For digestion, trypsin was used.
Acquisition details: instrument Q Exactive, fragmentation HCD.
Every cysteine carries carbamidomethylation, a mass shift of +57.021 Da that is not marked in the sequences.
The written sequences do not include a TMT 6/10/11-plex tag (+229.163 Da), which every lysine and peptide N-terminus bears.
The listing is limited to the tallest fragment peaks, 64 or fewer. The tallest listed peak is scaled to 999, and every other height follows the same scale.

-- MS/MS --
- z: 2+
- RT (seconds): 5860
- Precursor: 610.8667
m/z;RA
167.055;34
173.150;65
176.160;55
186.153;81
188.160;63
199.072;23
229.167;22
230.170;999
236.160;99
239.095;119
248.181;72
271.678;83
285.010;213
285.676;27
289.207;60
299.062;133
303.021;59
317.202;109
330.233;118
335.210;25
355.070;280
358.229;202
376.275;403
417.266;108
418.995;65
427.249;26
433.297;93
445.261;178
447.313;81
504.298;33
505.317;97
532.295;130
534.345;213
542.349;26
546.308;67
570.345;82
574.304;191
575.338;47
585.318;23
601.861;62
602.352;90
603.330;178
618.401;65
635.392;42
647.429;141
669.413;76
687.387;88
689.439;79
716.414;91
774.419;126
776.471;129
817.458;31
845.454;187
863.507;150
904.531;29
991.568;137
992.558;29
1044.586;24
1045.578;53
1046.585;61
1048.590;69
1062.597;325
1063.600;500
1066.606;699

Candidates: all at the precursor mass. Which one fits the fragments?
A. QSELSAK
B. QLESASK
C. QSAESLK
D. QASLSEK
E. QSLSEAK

A
Count the b and y ions that match: 12 for A, 6 for B, 6 for C, 6 for D and 8 for E.

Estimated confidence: confident, 99%
Fragment ions: 230.170 intact tag; 330.233 a1; 358.229 b1; 376.275 y1; 417.266 a2; 427.249 b2-H2O; 445.261 b2; 447.313 y2; 534.345 y3; 546.308 a3; 574.304 b3; 601.861 parent-H2O++; 602.352 parent-NH3++; 647.429 y4; 687.387 b4; 774.419 b5; 776.471 y5; 817.458 a6; 845.454 b6; 863.507 y6